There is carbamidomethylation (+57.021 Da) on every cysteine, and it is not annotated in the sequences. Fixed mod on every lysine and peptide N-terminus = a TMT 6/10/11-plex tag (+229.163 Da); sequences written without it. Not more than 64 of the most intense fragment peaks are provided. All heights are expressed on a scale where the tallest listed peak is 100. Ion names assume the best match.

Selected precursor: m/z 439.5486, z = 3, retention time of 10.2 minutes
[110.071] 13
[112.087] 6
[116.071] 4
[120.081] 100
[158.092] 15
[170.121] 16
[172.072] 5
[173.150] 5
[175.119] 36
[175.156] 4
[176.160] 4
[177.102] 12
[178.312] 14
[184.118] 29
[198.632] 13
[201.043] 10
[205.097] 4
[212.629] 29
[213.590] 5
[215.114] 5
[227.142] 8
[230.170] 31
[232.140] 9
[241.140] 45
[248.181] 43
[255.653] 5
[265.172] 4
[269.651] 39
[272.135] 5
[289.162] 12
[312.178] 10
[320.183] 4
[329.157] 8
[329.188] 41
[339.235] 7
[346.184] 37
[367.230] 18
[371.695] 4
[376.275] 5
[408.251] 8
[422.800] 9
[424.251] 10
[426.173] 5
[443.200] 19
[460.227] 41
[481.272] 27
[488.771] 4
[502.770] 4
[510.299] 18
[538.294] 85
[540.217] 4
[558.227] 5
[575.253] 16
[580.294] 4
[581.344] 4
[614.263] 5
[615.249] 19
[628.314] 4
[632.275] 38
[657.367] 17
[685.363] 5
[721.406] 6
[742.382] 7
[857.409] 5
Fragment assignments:
m/z 175.119: y1 +R
m/z 232.140: y2 +G
m/z 289.162: y3 +G
m/z 346.184: y4 +G
m/z 460.227: y5 +N
m/z 575.253: y6 +D
m/z 632.275: y7 +G
m/z 367.230: b1 +H
m/z 184.118: b1++
m/z 424.251: b2 +G
m/z 212.629: b2++
m/z 481.272: b3 +G
m/z 241.140: b3++
m/z 538.294: b4 +G
m/z 269.651: b4++
m/z 685.363: b5 +F
m/z 742.382: b6 +G
m/z 371.695: b6++
m/z 857.409: b7 +D
m/z 158.092: y1-NH3
m/z 215.114: y2-NH3
m/z 272.135: y3-NH3
m/z 329.157: y4-NH3
m/z 443.200: y5-NH3
m/z 558.227: y6-NH3
m/z 614.263: y7-H2O
m/z 615.249: y7-NH3
m/z 339.235: a1
m/z 510.299: a4
m/z 657.367: a5
m/z 172.072: internal NG
m/z 177.102: internal GF-CO
m/z 205.097: internal GF
m/z 110.071: Imm-H
m/z 112.087: Imm-R-NH3
m/z 120.081: Imm-F
m/z 230.170: cleaved tag
Peptide: HGGGFGDNGGGR
Estimated confidence: 99%
PTMs: only the fixed ones
Elemental formula: C51[13C]4H82N19[15N]O18
Precursor mass error: +1.5 ppm
Explained intensity: 76%
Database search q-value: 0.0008
Precursor neutral mass: 1315.624 Da
Cleavage: one end was not made by the enzyme
Order not fixed by the main ion series: none

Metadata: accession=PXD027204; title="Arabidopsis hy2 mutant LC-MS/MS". Origin (species): Arabidopsis thaliana. Recorded for this sample: strain: Col-4; material: seedlings; genotype: wild type; medium: half-strength Murashige and Skoog, 1% sucrose, agar; fraction: 5. The digest was prepared with trypsin. Instrument = Orbitrap Fusion Lumos; fragmentation = HCD.